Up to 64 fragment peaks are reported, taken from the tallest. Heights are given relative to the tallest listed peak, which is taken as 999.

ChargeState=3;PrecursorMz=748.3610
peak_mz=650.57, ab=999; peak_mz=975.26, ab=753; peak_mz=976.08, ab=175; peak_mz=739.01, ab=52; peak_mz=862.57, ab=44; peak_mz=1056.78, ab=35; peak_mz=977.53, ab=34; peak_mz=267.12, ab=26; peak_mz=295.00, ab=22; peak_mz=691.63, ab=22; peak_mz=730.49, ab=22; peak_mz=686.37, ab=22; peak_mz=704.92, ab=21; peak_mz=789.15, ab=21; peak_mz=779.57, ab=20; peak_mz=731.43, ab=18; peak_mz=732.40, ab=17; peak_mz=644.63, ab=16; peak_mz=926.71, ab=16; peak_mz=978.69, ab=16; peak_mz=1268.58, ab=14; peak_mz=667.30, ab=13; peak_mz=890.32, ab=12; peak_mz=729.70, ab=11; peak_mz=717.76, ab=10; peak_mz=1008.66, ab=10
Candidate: MYPQFAATADKEGFPEIAEK (prob. 90%)
PTMs: none; Elemental formula: C102H151N23O32S; Precursor mass error: -0.2 ppm; Cleavages seen: 5 of 19
Peak identities:
y6 686.37
y15^2 789.15
y16^2 862.57
y18^2 975.26
y18^3 650.57
y19^2 1056.78
y19^3 704.92
b2 295.00
a2 267.12

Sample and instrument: Conditions of this sample: run type: fraction series; organism: Methanosaeta and Candidatus Velamenicoccus archaeovorus (enrichment culture); material: cells; medium: methanogenic medium with limonene as carbon source; fraction: gel slice 10. Proteins were digested with trypsin. MS2 spectra: CID, acquired on LTQ Orbitrap Velos. MS2 resolution: low (0.5 m/z tolerance).